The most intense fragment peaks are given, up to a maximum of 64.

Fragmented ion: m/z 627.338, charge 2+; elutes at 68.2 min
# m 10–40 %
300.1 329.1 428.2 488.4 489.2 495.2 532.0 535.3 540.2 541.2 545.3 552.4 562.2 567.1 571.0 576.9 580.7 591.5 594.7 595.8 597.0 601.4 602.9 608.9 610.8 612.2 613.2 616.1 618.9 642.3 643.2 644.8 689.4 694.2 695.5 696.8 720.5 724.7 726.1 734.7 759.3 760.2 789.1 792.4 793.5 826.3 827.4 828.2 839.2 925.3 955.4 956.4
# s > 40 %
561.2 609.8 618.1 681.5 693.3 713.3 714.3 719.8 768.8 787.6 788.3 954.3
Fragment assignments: 300.1 = b2 | 428.2 = b3 | 495.2 = y5 | 541.2 = b4 | 612.2 = b5 | 613.2 = b5 isotope | 618.1 = p-18^2+ | 642.3 = y6 | 713.3 = y7 | 759.3 = b6 | 826.3 = y8 | 827.4 = y8 isotope | 954.3 = y9 | 955.4 = y9 isotope
Match: IWQIAFGSGFK [speculative, 35%]; or LWQIAFGSGFK [speculative, 30%]; or IWQLAFGSGFK [speculative, 30%]

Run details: Peptides were produced with trypsin as the protease. Fragmentation method: CID. Fragment m/z values are accurate only to about 0.5.